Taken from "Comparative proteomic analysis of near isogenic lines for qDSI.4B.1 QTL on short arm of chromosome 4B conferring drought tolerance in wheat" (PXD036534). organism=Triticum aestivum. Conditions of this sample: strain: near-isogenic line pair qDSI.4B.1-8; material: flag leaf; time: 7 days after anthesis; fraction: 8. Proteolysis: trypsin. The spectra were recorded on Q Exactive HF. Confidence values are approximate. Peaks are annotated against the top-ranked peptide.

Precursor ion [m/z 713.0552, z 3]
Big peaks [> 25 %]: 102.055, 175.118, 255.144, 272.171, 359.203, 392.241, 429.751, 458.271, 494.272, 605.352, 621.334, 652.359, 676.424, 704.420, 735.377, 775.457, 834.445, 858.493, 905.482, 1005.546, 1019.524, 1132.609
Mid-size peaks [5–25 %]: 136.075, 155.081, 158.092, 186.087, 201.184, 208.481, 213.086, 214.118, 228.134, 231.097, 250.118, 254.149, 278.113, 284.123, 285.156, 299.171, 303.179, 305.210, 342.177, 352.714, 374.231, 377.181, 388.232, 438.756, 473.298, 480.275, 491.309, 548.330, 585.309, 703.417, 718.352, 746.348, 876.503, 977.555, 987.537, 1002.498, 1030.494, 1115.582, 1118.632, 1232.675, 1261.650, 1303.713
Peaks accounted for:
E immonium 102.055
Y immonium 136.075
y1-NH3 158.092
y1 175.118
NA internal 186.087
TE-H2O internal 213.086
VN internal 214.118
IN internal 228.134
TE internal 231.097
NY-CO internal 250.118
y2-NH3 255.144
y2 272.171
NY internal 278.113
NAV internal 285.156
INA internal 299.171
cleaved tag 305.210
y3-NH3 342.177
y3 359.203
VNY internal 377.181
b1 392.241
y4 458.271
b2-H2O 473.298
b2 491.309
b3 548.330
b4 605.352
y5 621.334
a5 676.424
b5 704.420
y6-NH3 718.352
y6 735.377
b6 775.457
y7 834.445
b7-H2O 858.493
b7 876.503
y8 905.482
a8 977.555
b8-H2O 987.537
y9-NH3 1002.498
b8 1005.546
y9 1019.524
y10-NH3 1115.582
b9 1118.632
y10 1132.609
b10 1232.675
y11 1261.650
b11 1303.713
Leading candidate: [+304.2054]-SVGGVATEINAVNYVSPR (0.99)
Share of listed intensity explained: 85%; Order not fixed by the main ion series: none